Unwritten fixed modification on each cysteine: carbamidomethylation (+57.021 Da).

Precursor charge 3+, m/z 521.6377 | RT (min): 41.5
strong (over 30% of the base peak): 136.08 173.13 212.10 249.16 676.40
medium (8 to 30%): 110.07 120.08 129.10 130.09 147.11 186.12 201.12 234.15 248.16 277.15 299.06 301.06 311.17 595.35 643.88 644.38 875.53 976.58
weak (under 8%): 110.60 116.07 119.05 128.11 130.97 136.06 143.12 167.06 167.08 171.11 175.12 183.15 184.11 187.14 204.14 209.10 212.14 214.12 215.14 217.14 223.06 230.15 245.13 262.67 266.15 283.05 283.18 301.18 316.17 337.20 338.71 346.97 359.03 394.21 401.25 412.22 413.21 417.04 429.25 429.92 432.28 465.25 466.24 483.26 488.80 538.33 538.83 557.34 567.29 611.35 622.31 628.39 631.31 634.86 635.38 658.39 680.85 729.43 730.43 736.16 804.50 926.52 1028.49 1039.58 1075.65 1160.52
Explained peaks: 147.11 is y1, 248.16 is y2, 432.28 is y4, 676.40 is y6, 338.71 is y6 2+, 804.50 is y7, 875.53 is y8, 976.58 is y9, 488.80 is y9 2+, 1075.65 is y10, 538.33 is y10 2+, 595.35 is y11 2+, 643.88 is y12 2+, 277.15 is b2, 129.10 is y1-H2O, 130.09 is y1-NH3, 230.15 is y2-H2O, 116.07 is y2-NH3 2+, 658.39 is y6-H2O, 249.16 is a2, 173.13 is VT-CO internal, 184.11 is PN-CO internal, 186.12 is NV-CO internal, 187.14 is IT-CO internal, 201.12 is VT internal, 212.10 is PN internal, 214.12 is NV internal, 215.14 is IT internal, 245.13 is PF internal, 283.18 is TAK-H2O internal, 301.18 is TAK internal, 311.17 is PNV internal, 316.17 is PFA internal, 412.22 is PNVT internal, 429.25 is PFAI internal, 483.26 is PNVTA internal, 611.35 is PNVTAK internal, 120.08 is imm(F), 136.08 is imm(Y), 644.38 is y12 2+ M+1
What it could be:
1. YIPNVTAKPFAITK (prob. 0.99)
Molecular formula: C75H119N17O19
Theoretical neutral mass: 1561.8868 Da
Error: +2.8 ppm
Bond coverage: 10 of 13
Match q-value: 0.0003
Neutral mass: 1561.891 Da

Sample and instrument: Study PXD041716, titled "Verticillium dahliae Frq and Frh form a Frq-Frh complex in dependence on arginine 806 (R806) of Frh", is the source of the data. The sample was obtained from Verticillium dahliae JR2. Sample details: strain: JR2; material: mycelium; medium: simulated xylem medium (liquid); time: 2 days. The peptides come from proteins digested with trypsin. Fragmentation by HCD; spectra measured on Q Exactive HF.